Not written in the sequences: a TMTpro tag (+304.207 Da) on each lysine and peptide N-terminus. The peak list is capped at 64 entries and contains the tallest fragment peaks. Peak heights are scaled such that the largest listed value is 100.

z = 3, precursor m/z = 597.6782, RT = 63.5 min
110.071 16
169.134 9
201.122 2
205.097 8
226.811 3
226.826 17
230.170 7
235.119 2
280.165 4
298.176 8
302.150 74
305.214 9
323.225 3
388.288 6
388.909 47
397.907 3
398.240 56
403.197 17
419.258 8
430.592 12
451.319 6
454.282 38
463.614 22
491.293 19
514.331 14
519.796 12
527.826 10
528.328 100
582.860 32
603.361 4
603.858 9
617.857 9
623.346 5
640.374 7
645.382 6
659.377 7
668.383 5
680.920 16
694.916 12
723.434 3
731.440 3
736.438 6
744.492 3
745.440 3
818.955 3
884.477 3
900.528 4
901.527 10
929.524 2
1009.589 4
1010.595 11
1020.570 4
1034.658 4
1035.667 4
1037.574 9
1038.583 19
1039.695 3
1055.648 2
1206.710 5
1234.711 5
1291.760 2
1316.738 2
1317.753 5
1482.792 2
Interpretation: NFGKHPVTPW
Estimated confidence: very strong
Calculated monoisotopic mass: 1790.0125 Da
Share of listed intensity explained: 36%
Cleavage: one end was not made by the enzyme
Fragment annotation: 205.097 [y1] | 302.150 [y2] | 403.197 [y3] | 419.258 [b1] | 623.346 [b3] | 1055.648 [b4] | 528.328 [b4^2+] | 645.382 [b6^2+] | 694.916 [b7^2+] | 745.440 [b8^2+] | 736.438 [b8-H2O^2+] | 280.165 [internal-PVT-H2O] | 298.176 [internal-PVT] | 110.071 [immonium H] | 305.214 [intact tag]

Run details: Protein digestion was performed with trypsin. The mass spectrometer used for acquisition was Orbitrap Fusion Lumos.